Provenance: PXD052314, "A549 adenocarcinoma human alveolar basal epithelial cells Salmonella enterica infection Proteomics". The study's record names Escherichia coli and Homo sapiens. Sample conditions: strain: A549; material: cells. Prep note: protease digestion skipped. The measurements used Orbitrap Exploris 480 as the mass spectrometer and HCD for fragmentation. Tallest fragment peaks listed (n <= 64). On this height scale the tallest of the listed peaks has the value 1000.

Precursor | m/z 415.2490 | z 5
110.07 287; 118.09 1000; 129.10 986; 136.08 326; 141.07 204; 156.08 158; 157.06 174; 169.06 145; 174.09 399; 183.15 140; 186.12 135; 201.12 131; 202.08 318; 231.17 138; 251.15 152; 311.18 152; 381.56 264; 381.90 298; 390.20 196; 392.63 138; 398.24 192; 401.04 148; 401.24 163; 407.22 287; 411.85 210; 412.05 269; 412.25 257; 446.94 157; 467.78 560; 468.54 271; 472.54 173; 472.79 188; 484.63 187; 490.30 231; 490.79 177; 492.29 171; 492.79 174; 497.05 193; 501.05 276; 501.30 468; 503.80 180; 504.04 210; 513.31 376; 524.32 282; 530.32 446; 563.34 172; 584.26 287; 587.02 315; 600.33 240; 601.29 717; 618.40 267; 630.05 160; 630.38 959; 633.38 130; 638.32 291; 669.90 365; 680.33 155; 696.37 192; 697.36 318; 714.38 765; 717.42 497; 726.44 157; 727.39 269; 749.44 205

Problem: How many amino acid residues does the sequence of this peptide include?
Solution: 18 residues in total.

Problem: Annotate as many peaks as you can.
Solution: 490.30: y4; 618.40: y5 +K; 749.44: y6 +M; 467.78: y8^2 +GK; 524.32: y9^2 +L; 669.90: y11^2 +YK; 446.94: y11^3; 726.44: y12^2 +L; 484.63: y12^3; 530.32: y13^3 +H; 563.34: y14^3 +V; 587.02: y15^3 +A; 401.04: y17^5 +NK; 311.18: b6^2; 513.31: b9^2 +LYK; 186.12: y3-H2O^2; 169.06: b2-NH3; 411.85: parent-NH3^5; 110.07: immonium H; 136.08: immonium Y; 401.24: y17^5 isotope; 412.05: parent-NH3^5 isotope; 412.25: parent-NH3^5 2nd isotope

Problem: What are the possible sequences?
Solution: ANKAVHLYKLGKMKTRTL (99%)
Another precursor seems to contribute: NSGKVDIV/2 at m/z 416.23, with 118.09: y1; 202.08: b2; 231.17: y2; 601.29: b6; 630.38: y6; 714.38: b7; 717.42: y7